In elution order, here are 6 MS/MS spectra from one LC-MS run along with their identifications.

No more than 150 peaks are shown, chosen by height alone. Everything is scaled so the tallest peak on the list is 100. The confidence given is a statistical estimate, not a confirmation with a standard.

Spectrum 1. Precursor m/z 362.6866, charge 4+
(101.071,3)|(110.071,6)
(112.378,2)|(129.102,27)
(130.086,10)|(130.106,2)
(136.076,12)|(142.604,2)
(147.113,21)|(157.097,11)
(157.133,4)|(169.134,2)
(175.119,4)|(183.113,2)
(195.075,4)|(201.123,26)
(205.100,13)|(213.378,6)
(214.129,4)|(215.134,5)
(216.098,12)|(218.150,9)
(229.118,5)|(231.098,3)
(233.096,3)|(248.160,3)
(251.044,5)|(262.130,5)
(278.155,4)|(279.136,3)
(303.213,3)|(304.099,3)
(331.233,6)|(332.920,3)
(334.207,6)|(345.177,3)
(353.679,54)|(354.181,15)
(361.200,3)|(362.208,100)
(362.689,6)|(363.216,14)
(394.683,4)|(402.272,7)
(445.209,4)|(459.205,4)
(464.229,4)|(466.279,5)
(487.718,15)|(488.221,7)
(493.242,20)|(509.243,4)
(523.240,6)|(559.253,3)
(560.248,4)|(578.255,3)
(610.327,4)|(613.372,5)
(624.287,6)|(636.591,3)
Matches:
* RADRDSSEGAAIAK selected as M+1 | confident
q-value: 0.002 | Precursor neutral mass: 1446.717 Da (M+1 peak)
Fragment annotation:
147.113  y1
218.150  y2
331.233  y3
402.272  y4
394.683  b7++
459.205  b8++
487.718  b9++
523.240  b10++
129.102  y1-H2O
130.086  y1-NH3
201.123  y2-NH3
130.106  y1-H2O isotope
488.221  b9++ isotope

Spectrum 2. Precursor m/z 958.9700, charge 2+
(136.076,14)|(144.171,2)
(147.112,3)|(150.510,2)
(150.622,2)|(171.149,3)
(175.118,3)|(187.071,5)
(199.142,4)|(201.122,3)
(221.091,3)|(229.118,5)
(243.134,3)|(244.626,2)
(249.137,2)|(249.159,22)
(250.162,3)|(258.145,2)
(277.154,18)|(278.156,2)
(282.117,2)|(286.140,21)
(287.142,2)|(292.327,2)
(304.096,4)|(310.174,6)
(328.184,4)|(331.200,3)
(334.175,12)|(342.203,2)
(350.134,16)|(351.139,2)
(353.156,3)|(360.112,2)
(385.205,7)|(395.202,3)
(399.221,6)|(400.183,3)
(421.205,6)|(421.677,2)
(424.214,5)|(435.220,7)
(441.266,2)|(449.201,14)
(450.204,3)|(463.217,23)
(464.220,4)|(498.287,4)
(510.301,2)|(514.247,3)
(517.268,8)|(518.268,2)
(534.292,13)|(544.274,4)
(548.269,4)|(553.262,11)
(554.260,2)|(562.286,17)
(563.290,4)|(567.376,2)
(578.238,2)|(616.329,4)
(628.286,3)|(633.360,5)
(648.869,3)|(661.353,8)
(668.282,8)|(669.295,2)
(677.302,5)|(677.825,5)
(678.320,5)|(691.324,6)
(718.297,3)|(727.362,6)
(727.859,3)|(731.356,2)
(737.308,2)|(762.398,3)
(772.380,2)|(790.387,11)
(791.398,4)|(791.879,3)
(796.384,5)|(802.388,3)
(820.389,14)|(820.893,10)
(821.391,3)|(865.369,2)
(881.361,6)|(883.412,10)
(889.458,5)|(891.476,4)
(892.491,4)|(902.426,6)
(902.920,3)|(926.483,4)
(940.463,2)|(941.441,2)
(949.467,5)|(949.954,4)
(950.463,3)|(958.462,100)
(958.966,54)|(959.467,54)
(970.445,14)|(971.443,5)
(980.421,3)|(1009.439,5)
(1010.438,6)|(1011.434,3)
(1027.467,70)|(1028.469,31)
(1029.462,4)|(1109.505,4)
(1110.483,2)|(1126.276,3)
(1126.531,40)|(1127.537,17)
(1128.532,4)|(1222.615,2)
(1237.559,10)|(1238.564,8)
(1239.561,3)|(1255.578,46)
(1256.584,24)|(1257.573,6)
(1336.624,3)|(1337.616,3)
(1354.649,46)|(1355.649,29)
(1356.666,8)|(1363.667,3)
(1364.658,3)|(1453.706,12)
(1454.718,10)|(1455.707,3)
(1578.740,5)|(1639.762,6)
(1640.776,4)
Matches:
* LYGEVVEVGSSKDENYK selected as M+1 | confident
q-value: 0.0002 | Precursor neutral mass: 1915.925 Da (M+1 peak)
Fragment annotation:
147.112  y1
310.174  y2
424.214  y3
553.262  y4
668.282  y5
796.384  y6
883.412  y7
970.445  y8
1027.467  y9
1126.531  y10
1255.578  y11
628.286  y11++
1354.649  y12
677.825  y12++
1453.706  y13
727.362  y13++
791.879  y14++
1639.762  y15
820.389  y15++
277.154  b2
334.175  b3
463.217  b4
562.286  b5
661.353  b6
790.387  b7
889.458  b8
1363.667  b13
1009.439  y9-H2O
1010.438  y9-NH3
1109.505  y10-NH3
1237.559  y11-H2O
1336.624  y12-H2O
1337.616  y12-NH3
544.274  b5-H2O
772.380  b7-H2O
249.159  a2
435.220  a4
534.292  a5
633.360  a6
762.398  a7
949.467  precursor-H2O++
949.954  precursor-NH3++
958.462  precursor++
171.149  VV-CO internal
187.071  GE internal
199.142  VV internal
201.122  EV-CO internal
221.091  YG internal
229.118  EV internal
286.140  GEV internal
328.184  EVV internal
350.134  YGE internal
385.205  GEVV internal
449.201  YGEV internal
136.076  imm Y
250.162  a2 isotope
278.156  b2 isotope
287.142  GEV internal isotope
351.139  YGE internal isotope
450.204  YGEV internal isotope
464.220  b4 isotope
554.260  y4 isotope
563.290  b5 isotope
727.859  y13++ isotope
820.893  y15++ isotope
821.391  y15++ 2nd isotope
950.463  precursor-NH3++ isotope
958.966  precursor++ isotope
959.467  precursor++ 2nd isotope
971.443  y8 isotope
1011.434  y9-NH3 isotope
1028.469  y9 isotope
1127.537  y10 isotope
1128.532  y10 2nd isotope
1238.564  y11-H2O isotope
1239.561  y11-H2O 2nd isotope
1256.584  y11 isotope
1355.649  y12 isotope
1454.718  y13 isotope
1640.776  y15 isotope

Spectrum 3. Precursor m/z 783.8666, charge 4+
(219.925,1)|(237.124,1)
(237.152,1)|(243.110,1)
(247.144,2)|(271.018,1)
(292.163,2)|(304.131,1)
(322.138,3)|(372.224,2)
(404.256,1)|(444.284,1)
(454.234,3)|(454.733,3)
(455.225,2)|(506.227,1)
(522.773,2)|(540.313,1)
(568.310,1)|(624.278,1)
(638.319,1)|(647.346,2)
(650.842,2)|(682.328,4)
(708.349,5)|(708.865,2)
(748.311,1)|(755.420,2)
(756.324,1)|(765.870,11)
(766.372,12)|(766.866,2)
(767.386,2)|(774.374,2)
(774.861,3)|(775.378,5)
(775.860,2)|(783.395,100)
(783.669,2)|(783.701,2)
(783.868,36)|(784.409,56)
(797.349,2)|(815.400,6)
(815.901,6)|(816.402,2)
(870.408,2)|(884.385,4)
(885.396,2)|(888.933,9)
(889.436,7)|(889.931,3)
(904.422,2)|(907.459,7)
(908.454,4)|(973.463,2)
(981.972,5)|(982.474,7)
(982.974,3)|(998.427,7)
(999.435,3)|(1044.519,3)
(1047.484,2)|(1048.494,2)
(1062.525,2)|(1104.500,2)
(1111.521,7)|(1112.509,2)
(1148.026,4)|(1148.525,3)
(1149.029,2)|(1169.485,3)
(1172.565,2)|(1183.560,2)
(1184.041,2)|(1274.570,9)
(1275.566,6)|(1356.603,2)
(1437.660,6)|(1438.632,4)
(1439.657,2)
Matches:
* TGYTTNQASNMWFVN(+0.98)DKQHPYNETKR selected as M+1 | probable
Precursor neutral mass: 3131.437 Da (M+1 peak)
Fragment annotation:
404.256  y3
647.346  y5
907.459  y7
454.234  y7++
1044.519  y8
522.773  y8++
1172.565  y9
650.842  y10++
708.349  y11++
765.870  y12++
815.400  y13++
888.933  y14++
981.972  y15++
1047.484  y16++
1104.500  y17++
1148.026  y18++
1183.560  y19++
322.138  b3
1169.485  b11
973.463  y15-NH3++
304.131  b3-H2O
506.227  b5-H2O
748.311  b7-H2O
243.110  NQ internal
247.144  FV internal
454.733  y7++ isotope
766.372  y12++ isotope
815.901  y13++ isotope
816.402  y13++ 2nd isotope
889.436  y14++ isotope
889.931  y14++ 2nd isotope
908.454  y7 isotope
982.474  y15++ isotope
982.974  y15++ 2nd isotope
1148.525  y18++ isotope
1149.029  y18++ 2nd isotope

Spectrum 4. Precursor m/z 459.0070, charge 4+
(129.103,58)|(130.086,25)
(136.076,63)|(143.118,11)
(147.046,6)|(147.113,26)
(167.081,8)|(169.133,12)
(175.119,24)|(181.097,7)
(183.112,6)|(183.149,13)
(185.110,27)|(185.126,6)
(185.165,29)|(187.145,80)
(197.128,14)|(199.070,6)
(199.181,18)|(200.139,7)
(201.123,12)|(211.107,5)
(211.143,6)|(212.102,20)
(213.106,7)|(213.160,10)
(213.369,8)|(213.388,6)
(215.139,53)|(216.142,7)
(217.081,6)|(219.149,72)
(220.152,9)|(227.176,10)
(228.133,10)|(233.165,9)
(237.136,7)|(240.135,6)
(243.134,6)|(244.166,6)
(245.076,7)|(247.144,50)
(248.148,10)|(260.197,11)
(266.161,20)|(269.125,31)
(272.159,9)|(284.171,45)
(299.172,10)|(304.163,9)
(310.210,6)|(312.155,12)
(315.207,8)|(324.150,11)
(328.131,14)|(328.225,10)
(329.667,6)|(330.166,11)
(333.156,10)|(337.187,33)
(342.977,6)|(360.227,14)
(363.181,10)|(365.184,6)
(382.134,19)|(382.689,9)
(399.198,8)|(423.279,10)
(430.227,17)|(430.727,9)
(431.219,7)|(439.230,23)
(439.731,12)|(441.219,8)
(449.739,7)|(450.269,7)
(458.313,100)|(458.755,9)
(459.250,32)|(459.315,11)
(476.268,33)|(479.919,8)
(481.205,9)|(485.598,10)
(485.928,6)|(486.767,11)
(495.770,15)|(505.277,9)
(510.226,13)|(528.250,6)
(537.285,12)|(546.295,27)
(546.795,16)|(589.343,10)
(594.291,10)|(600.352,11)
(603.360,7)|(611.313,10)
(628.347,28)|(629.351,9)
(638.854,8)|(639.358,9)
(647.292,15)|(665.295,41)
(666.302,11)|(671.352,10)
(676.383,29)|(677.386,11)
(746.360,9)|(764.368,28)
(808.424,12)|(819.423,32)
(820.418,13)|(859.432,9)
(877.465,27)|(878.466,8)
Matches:
* FVLPNGLTLLVHEDHK selected as M+1 | confident
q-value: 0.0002 | Precursor neutral mass: 1831.999 Da (M+1 peak)
Fragment annotation:
147.113  y1
284.171  y2
399.198  y3
528.250  y4
665.295  y5
333.156  y5++
764.368  y6
382.689  y6++
877.465  y7
439.230  y7++
495.770  y8++
546.295  y9++
247.144  b2
360.227  b3
628.347  b6
129.103  y1-H2O
130.086  y1-NH3
266.161  y2-H2O
510.226  y4-H2O
647.292  y5-H2O
324.150  y5-H2O++
746.360  y6-H2O
859.432  y7-H2O
430.227  y7-H2O++
486.767  y8-H2O++
537.285  y9-H2O++
611.313  b6-NH3
219.149  a2
600.352  a6
458.755  precursor++++
269.125  PNG internal
272.159  GLT internal
310.210  VLP internal
328.225  LTL internal
382.134  HED internal
481.205  VHED internal
220.152  a2 isotope
248.148  b2 isotope
430.727  y7-H2O++ isotope
439.731  y7++ isotope
546.795  y9++ isotope
629.351  b6 isotope
666.302  y5 isotope
878.466  y7 isotope

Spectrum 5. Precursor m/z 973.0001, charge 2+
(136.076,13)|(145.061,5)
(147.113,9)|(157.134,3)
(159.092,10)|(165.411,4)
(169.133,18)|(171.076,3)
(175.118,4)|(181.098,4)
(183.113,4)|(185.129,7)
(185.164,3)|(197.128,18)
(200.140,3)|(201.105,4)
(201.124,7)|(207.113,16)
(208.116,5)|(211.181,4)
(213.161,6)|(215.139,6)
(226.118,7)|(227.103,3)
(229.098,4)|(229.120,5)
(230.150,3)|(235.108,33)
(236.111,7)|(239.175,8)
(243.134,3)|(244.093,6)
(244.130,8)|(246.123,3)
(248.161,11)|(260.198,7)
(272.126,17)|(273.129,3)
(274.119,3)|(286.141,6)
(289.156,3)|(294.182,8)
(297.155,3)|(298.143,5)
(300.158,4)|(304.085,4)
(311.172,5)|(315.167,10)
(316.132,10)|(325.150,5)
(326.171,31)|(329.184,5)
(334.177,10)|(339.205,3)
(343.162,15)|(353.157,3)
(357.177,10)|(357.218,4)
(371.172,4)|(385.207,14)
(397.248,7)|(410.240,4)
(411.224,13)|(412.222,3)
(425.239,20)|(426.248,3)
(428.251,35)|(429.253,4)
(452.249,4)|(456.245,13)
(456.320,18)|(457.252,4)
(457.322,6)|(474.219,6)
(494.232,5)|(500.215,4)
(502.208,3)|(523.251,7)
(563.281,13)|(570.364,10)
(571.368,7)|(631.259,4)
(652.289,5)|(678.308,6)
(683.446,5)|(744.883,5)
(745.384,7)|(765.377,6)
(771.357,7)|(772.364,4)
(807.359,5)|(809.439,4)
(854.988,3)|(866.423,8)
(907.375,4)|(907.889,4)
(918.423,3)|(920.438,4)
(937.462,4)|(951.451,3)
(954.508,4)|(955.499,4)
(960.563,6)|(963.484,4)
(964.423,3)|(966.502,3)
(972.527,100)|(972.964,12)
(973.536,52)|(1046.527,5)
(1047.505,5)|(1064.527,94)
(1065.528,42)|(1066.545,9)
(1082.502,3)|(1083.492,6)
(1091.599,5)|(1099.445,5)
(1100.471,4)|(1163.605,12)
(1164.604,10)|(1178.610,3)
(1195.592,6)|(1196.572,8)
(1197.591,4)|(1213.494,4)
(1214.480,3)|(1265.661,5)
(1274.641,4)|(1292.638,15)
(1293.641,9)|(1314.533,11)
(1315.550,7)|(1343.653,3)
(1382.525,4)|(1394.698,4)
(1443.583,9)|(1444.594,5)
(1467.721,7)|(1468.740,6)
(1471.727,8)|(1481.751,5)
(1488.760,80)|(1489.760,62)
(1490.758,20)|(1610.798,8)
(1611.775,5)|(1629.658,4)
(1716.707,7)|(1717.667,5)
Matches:
* LADGVPVEVPTTLENDFK selected as M+1 | confident
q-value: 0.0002 | From protein: Aminotransferase (SAMN05192540_0314, A0A1H4JDU5) | Precursor neutral mass: 1943.986 Da (M+1 peak)
Fragment annotation:
147.113  y1
294.182  y2
523.251  y4
652.289  y5
765.377  y6
866.423  y7
1064.527  y9
1163.605  y10
1292.638  y11
1488.760  y13
744.883  y13++
185.129  b2
300.158  b3
357.177  b4
456.245  b5
1047.505  y9-NH3
1471.727  y13-NH3
157.134  a2
329.184  a4
428.251  a5
244.093  ADG internal
272.126  DGV internal
326.171  PVE internal
343.162  ADGV internal
425.239  VPVE internal
273.129  DGV internal isotope
429.253  a5 isotope
457.252  b5 isotope
745.384  y13++ isotope
1065.528  y9 isotope
1164.604  y10 isotope
1293.641  y11 isotope
1489.760  y13 isotope
1490.758  y13 2nd isotope

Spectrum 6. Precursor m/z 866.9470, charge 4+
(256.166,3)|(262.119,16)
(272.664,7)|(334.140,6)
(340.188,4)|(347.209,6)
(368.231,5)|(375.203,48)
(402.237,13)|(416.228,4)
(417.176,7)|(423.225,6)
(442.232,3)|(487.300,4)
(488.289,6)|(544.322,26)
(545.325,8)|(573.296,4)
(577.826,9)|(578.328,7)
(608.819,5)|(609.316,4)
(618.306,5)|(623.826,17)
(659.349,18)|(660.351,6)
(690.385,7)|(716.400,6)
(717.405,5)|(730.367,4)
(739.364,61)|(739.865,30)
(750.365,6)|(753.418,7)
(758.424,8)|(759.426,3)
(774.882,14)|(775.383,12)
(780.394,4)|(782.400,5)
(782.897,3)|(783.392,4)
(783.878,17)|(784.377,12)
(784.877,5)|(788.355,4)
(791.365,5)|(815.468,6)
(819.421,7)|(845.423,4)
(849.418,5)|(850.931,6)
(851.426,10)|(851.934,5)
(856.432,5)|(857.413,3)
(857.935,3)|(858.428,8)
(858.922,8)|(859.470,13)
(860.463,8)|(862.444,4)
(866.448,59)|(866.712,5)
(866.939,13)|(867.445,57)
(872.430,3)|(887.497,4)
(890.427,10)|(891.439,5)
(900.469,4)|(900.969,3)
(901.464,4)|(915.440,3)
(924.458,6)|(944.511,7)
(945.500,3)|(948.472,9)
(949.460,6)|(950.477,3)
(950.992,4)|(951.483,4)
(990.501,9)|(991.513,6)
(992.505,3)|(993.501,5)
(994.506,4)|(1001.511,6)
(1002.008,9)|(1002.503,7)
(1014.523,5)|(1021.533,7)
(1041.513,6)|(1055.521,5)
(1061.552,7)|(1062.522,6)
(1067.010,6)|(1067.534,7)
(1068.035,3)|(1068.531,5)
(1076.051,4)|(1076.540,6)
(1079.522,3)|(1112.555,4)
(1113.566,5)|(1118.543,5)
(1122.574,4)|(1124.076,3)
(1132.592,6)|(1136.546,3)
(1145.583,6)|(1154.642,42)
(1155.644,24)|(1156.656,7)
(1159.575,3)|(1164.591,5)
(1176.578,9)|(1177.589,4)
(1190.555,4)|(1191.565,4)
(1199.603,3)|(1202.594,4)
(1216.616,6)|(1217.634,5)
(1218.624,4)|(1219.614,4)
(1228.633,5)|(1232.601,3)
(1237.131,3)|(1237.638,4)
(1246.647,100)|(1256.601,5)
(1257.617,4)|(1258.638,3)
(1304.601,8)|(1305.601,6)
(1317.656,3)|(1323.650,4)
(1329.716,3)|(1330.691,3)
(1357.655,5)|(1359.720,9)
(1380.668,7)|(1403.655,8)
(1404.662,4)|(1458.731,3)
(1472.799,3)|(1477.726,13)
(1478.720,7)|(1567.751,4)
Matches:
* VLNDKFGIEEALMTTVHATTATQMTVDGPSRK selected as M+3 | confident
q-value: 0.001 | Precursor neutral mass: 3463.759 Da (M+3 peak)
Fragment annotation:
487.300  y4
544.322  y5
272.664  y5++
659.349  y6
758.424  y7
859.470  y8
990.501  y9
1118.543  y10
1219.614  y11
782.400  y15++
850.931  y16++
900.469  y17++
950.992  y18++
1001.511  y19++
1067.010  y20++
442.232  b4
887.497  b8
1145.583  b10
573.296  b10++
1216.616  b11
608.819  b11++
1329.716  b12
1202.594  y11-NH3
1199.603  b11-NH3
1113.566  b21-NH3++
545.325  y5 isotope
609.316  b11++ isotope
660.351  y6 isotope
759.426  y7 isotope
782.897  y15++ isotope
851.426  y16++ isotope
851.934  y16++ 2nd isotope
900.969  y17++ isotope
901.464  y17++ 2nd isotope
991.513  y9 isotope
1002.008  y19++ isotope
1002.503  y19++ 2nd isotope

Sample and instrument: The specimen is from Maribacter sp. MAR_2009_72. Recorded for this sample: strain: MAR_2009_72 (DSM 29384); material: cells; medium: HaHa_100V with 0.3 g/L casamino acids; treatment: galactose; dose: 2 g/L; time: harvest at OD600 0.25. Proteolytic enzyme: trypsin. Mass spectrometer Q Exactive HF, fragmentation HCD.